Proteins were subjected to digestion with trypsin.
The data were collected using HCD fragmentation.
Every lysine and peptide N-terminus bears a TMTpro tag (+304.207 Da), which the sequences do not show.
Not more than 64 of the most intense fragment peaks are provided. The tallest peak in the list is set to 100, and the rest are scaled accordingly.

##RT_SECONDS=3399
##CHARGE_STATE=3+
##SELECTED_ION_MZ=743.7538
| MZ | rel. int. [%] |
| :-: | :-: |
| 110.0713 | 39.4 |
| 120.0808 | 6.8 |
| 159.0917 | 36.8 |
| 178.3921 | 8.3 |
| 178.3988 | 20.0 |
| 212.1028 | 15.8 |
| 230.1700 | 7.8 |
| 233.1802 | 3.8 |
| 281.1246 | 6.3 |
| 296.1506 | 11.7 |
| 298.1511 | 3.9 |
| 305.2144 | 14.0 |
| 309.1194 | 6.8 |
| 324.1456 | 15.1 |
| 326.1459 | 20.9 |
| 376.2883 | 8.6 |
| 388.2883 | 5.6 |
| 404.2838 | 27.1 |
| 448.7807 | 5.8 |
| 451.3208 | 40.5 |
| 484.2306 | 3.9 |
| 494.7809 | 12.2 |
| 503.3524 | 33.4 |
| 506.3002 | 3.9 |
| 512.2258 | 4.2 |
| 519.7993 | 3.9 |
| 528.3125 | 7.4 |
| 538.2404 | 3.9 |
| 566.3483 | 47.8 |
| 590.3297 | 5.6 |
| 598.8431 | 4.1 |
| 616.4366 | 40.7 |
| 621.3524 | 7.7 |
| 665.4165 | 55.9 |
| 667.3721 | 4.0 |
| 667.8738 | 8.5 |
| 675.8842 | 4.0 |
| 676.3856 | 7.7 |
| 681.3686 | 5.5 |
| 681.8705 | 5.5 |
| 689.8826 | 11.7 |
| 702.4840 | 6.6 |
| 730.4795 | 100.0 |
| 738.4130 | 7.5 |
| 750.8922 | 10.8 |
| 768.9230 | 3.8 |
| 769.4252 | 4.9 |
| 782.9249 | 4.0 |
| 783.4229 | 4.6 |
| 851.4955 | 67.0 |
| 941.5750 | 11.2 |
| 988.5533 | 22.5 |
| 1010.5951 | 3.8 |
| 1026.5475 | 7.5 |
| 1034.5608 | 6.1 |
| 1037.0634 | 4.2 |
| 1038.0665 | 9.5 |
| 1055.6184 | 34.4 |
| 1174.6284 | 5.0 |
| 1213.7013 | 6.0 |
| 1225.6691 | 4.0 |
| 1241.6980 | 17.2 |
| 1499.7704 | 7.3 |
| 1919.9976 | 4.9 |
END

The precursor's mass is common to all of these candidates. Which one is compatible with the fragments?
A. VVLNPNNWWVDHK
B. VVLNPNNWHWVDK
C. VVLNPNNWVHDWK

B; VVLNPNNWHWVDK. Looking at matched b and y ions, we get 12 for A, 17 for B and 12 for C.

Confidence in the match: almost certain, 99%
Peak annotations: 451.32 = y(1), 566.35 = y(2), 665.42 = y(3), 851.50 = y(4), 988.55 = y(5), 494.78 = y(5)^2+, 1174.63 = y(6), 1499.77 = y(9), 404.28 = b(1), 503.35 = b(2), 616.44 = b(3), 730.48 = b(4), 941.58 = b(6), 1055.62 = b(7), 1241.70 = b(8), 689.88 = b(9)^2+, 782.92 = b(10)^2+, 681.37 = b(9)-NH3^2+, 376.29 = a(1), 702.48 = a(4), 1213.70 = a(8), 212.10 = NP internal, 296.15 = WH-CO internal, 324.15 = WH internal, 326.15 = NPN internal, 512.23 = PNNW internal, 538.24 = HWVD internal, 110.07 = imm H, 159.09 = imm W, 305.21 = tag ion, 681.87 = b(9)-NH3^2+ iso1, 783.42 = b(10)^2+ iso1